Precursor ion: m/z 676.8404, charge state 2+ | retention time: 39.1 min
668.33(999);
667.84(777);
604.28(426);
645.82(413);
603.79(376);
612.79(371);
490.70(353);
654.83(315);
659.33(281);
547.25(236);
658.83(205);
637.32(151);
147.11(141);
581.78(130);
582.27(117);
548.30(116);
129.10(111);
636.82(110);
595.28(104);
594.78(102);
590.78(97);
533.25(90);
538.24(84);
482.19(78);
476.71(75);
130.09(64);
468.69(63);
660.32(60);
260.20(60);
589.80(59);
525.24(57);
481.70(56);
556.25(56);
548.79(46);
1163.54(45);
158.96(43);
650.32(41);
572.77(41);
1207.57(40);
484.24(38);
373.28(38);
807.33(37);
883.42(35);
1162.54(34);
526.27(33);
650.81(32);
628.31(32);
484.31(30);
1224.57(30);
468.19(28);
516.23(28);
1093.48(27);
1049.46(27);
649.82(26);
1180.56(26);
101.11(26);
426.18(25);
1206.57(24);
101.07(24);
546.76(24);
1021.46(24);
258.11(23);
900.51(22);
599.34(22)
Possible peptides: no reliable match
Measured neutral mass: 1351.666 Da

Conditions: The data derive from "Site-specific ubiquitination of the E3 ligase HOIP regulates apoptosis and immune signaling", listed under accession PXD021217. Species of origin: Homo sapiens. The sample: strain: HEK293T; material: cells; extract: GST-linear TUBE pulldown, in-gel tryptic digest. Enzyme used for proteolysis: trypsin. Fragment spectra were generated by HCD and measured on Q Exactive.